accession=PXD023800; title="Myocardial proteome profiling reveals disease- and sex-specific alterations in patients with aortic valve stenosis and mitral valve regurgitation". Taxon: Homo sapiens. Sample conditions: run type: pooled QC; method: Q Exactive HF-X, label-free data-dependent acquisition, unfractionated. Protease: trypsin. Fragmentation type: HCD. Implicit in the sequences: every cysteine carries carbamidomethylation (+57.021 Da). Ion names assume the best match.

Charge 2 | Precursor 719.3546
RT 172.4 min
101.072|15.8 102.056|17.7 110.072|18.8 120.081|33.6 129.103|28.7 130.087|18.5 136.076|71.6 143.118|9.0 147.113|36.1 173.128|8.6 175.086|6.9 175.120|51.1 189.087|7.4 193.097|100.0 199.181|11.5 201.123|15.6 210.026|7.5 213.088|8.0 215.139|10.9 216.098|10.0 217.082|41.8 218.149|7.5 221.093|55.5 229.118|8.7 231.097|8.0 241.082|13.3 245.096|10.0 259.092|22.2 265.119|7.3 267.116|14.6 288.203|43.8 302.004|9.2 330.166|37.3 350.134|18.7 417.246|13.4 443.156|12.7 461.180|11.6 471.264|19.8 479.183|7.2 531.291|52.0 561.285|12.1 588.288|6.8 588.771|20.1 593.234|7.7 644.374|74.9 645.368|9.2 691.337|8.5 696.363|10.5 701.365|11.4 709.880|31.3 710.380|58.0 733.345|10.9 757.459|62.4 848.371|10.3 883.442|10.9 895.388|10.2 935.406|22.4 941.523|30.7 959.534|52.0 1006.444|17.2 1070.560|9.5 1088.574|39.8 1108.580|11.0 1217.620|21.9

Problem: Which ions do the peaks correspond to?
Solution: 175.120 (y1+ +R); 288.203 (y2+ +I); 417.246 (y3+ +E); 531.291 (y4+ +N); 644.374 (y5+ +L); 757.459 (y6+ +L); 959.534 (y7+ +W[Oxidation]); 1088.574 (y8+ +E); 1217.620 (y9+ +E); 221.093 (b2+ +GY); 350.134 (b3+ +E); 479.183 (b4+ +E); 941.523 (y7-H2O+); 471.264 (y7-H2O++); 1070.560 (y8-H2O+); 193.097 (a2+); 231.097 (internal EE-CO); 241.082 (internal EE-H2O); 259.092 (internal EE); 102.056 (immonium E); 136.076 (immonium Y)

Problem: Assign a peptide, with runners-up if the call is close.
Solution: GYEEW[Oxidation]LLNEIR
Match confidence: good

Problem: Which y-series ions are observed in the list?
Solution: y1, y2, y3, y4, y5, y6, y7, y8 and y9.

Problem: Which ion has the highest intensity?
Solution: The peak at m/z 193.097 belongs to a2+, i.e. the first 2 residues (GY), charge 1+, minus CO.

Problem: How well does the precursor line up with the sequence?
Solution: The error is +0.7 ppm relative to the theoretical m/z of 719.3541.